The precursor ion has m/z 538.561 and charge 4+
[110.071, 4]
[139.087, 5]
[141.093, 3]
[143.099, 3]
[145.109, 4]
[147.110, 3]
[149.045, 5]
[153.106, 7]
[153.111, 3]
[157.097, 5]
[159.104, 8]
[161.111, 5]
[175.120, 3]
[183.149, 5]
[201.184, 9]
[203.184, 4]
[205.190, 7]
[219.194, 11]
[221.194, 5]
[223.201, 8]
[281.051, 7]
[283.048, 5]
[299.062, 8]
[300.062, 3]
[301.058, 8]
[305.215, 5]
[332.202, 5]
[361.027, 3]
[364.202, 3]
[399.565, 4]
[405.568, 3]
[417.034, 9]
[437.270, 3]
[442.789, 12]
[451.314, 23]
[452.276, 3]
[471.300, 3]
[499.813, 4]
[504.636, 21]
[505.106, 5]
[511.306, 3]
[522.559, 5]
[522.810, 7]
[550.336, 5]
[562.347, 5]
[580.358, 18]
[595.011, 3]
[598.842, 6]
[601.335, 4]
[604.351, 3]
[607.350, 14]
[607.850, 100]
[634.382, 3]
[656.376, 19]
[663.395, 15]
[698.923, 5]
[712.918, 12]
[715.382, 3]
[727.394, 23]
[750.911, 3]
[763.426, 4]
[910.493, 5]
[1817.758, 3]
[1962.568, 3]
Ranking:
1) [+304.2054]-FK[+304.2054]GGTDPIM[+15.9949]EK[+304.2054] | high, 99%
Mods: an iTRAQ 8-plex tag on the N-terminus, an iTRAQ 8-plex tag on K2, oxidation on M9 and an iTRAQ 8-plex tag on K11; Chemical formula: C75[13C]21H159N22[15N]3O27S; Calculated monoisotopic mass: 2150.2174 Da; Measured neutral mass: 2150.215 Da; Order not shown by the fragments: none
Annotation:
cleaved tag: 305.215
y3-CH4SO^2+: 332.202
y3^2+: 364.202
b2^2+: 442.789
y1: 451.314
b1: 452.276
b3^2+: 471.300
b4^2+: 499.813
precursor-CH4SO^4+: 522.559
precursor-CH4SO^4+ 13C: 522.810
b5^2+: 550.336
y2-H2O: 562.347
y2: 580.358
b6-H2O^2+: 598.842
b6^2+: 607.850
b7^2+: 656.376
y3-CH4SO: 663.395
b8^2+: 712.918
y3: 727.394

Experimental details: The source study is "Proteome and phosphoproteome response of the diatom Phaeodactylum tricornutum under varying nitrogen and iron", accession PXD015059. The sample was obtained from Phaeodactylum tricornutum. Sample details: material: cells; fraction: fraction 3. Recorded on LTQ Orbitrap Velos.